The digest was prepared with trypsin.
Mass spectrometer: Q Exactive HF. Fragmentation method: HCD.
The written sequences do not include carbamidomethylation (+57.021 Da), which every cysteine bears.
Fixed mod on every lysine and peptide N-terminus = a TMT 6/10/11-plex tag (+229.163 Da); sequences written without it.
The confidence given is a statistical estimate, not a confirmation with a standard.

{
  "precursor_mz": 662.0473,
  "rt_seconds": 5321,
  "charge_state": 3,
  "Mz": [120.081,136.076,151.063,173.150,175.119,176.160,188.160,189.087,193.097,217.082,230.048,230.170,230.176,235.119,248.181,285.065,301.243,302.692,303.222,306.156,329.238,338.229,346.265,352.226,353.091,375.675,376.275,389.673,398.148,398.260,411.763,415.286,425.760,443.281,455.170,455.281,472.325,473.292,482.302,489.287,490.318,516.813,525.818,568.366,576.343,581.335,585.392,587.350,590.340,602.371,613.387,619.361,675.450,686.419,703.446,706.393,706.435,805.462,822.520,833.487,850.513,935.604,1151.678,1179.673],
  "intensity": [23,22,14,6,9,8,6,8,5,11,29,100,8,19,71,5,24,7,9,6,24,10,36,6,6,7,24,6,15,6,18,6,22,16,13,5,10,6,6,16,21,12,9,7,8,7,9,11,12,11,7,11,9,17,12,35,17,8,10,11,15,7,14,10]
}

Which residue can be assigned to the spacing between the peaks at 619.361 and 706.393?
Gap 87.032: serine (S), residue mass 87.032.

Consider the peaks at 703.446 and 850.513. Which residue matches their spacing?
The distance between the peaks is 147.067, which fits the residue mass of phenylalanine (F), 147.068.

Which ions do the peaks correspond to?
y1+ +K 376.275; y2+ +N 490.318; y3+ +E 619.361; y4+ +S 706.393; y5+ +V 805.462; b3++ +RFA 302.692; b4+ +V 703.446; b4++ 352.226; b5+ +F 850.513; b5++ 425.760; b6++ +L 482.302; b7++ +S 525.818; b8+ +E 1179.673; b8++ 590.340; y2-NH3+ 473.292; b3-NH3+ 587.350; b4-NH3+ 686.419; b5-NH3+ 833.487; b7-H2O++ 516.813; b8-H2O++ 581.335; a4+ 675.450; a5+ 822.520; a8+ 1151.678; imm. F 120.081; tag ion 230.170

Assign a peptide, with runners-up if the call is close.
RFAVFLSEVSENK 99%

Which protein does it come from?
Volume-regulated anion channel subunit LRRC8A (Lrrc8a, Q80WG5), residues 389 to 401; the same sequence is also encoded elsewhere (other genes: 1).

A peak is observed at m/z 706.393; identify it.
The annotation at m/z 706.393 is y4+, which stands for the last 4 residues (SENK), charge 1+.

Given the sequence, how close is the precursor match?
The error is +0.3 ppm relative to the theoretical m/z of 662.0471.

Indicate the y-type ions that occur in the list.
y1, y2, y3, y4 and y5.